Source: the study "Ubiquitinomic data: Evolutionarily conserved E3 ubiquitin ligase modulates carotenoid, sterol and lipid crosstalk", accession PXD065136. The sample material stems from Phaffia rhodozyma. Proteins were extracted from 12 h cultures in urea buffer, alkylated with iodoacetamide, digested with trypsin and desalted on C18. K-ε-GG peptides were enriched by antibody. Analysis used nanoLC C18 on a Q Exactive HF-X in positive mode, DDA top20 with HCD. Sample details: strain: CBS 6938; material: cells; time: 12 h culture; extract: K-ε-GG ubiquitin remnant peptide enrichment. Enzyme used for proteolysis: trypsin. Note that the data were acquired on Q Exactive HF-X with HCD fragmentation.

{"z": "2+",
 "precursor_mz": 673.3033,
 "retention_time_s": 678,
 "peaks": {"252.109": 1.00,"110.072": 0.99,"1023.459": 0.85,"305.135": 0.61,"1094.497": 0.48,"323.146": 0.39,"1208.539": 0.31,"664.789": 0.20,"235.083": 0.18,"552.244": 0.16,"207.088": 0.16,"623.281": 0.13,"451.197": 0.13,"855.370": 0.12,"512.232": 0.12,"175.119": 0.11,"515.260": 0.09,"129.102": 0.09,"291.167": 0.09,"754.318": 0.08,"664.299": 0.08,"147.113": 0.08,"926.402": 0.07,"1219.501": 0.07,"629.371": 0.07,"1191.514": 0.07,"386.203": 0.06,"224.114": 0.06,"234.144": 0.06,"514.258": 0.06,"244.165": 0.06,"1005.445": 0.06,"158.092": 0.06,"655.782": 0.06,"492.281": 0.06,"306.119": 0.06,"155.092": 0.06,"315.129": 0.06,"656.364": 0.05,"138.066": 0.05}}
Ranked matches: {"HNAPATMATC(cam)GSK": "99%"}
Explained intensity: 86%
Bond coverage: 12 of 12
From protein: DNA-directed RNA polymerase subunit (A0A0F7SPB4)
Organism: Phaffia rhodozyma
Measured neutral mass: 1344.592 Da
Order not fixed by the main ion series: none
Fragment matches: 252.109 is b2, 110.072 is immonium H, 1023.459 is y10, 305.135 is b3-H2O, 1094.497 is y11, 323.146 is b3, 1208.539 is y12, 664.789 is prec-NH3++, 235.083 is b2-NH3, 552.244 is y5, 623.281 is y6, 451.197 is y4, 855.370 is y8, 512.232 is y10++, 129.102 is y1-H2O, 291.167 is y3, 754.318 is y7, 664.299 is prec-H2O++, 147.113 is y1, 926.402 is y9, 1191.514 is y12-NH3, 224.114 is a2, 234.144 is y2, 1005.445 is y10-H2O, 306.119 is b3-NH3